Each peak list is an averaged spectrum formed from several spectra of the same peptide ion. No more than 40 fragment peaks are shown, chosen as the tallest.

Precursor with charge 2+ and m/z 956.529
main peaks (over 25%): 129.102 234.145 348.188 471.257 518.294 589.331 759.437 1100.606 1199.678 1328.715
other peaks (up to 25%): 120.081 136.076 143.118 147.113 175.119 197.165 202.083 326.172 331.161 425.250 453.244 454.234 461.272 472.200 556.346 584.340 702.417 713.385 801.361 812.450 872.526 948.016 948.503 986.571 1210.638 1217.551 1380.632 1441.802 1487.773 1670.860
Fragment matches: 147.11 [y1]; 234.15 [y2]; 348.19 [y3]; 461.27 [y4]; 518.29 [y5]; 589.33 [y6]; 702.42 [y7]; 759.44 [y8]; 872.53 [y9]; 986.57 [y10]; 1100.61 [y11]; 1199.68 [y12]; 1328.72 [y13]; 1441.80 [y14]; 1670.86 [y16]; 471.26 [b4]; 584.34 [b5]; 713.39 [b6]; 812.45 [b7]; 1210.64 [b11]; 129.10 [y1-H2O]; 331.16 [y3-NH3]; 453.24 [b4-H2O]; 454.23 [b4-NH3]; 556.35 [a5]; 948.02 [prec-NH3²⁺]; 202.08 [int(NS)]; 472.20 [int(NDIE)]; 948.50 [prec-NH3²⁺+i]
Putative peptide: KINDIEVNNLGIAGINSK
Confidence: secure
Modifications: none
Share of listed intensity explained: 81%
Bond coverage: 15 of 17

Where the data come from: The sample analysed here came from Escherichia coli. For these spectra the fragmentation method was HCD.